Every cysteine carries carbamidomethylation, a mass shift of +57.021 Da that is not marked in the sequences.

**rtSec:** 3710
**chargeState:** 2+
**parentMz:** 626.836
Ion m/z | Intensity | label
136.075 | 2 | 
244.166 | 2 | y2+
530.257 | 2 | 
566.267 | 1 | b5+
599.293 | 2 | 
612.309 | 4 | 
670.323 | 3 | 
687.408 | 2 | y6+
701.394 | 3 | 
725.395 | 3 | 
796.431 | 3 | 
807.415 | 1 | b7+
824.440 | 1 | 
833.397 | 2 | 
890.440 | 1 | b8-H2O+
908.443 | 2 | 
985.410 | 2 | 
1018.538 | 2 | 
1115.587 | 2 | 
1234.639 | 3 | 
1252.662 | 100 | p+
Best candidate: [-17.0265]-QFVAHLQTTPK
Posterior probability: 90%
PTMs: cyclisation to pyroglutamate on the N-terminus
Molecular formula: C58H89N15O16
Cleavages seen: 3 of 10
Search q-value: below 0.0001
Neutral mass: 1251.657 Da
Stretches of unproven order: Q1-H5, L6-Q7, P10-K11

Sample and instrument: Sampled organism(s): Pseudomonas fluorescens. The sample: material: cells; medium: BHI broth; time: 24 h growth; extract: whole-cell lysate, tryptic digest. The peptides come from proteins digested with trypsin. The peptides were measured on TripleTOF 6600.